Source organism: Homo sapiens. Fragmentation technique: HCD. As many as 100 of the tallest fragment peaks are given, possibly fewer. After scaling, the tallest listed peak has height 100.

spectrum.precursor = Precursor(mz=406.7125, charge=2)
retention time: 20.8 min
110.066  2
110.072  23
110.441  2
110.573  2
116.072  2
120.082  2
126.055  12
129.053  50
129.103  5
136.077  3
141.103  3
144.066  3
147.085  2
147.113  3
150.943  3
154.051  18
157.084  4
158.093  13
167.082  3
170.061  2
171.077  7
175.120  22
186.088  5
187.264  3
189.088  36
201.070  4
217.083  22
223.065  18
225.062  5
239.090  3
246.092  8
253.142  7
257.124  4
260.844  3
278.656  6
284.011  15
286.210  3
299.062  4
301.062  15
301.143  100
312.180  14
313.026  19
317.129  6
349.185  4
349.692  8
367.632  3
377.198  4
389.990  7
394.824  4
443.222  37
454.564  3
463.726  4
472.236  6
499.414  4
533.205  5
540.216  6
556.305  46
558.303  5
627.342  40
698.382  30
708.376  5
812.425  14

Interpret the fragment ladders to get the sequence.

Neutral precursor mass: 811.410 Da, from m/z 406.7125 at charge 2+.

y fragments, read from the C-terminus, starting with one water and one proton (19.018):
y1 175.120: +156.102 = R
y2 312.180: +137.060 = H
y3 443.222: +131.042 = M
y4 556.305: +113.083 = L/I
y5 627.342: +71.037 = A
y6 698.382: +71.040 = A
Subtracting the last y ion from MH+: 114.04 = N

The b-ion series, read from the N-terminus, with a start of 1.007 (one proton):
b2 186.088: +185.081 = a mass that would fit A + N, or G + Q
b3 257.124: +71.036 = A

The assignment is NAALMHR, and calculation gives its mass as 811.412 Da. These steps cannot tell L from I.

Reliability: probable, 90%
Labelled peaks:
- 556.305: y4
- 627.342: y5
- 443.222: y3
- 698.382: y6
- 110.072: imm(H)
- 175.120: y1
- 312.180: y2
- 812.425: prec
- 158.093: a2
- 349.692: y6(2+)
- 278.656: y4(2+)
- 186.088: b2
- 257.124: b3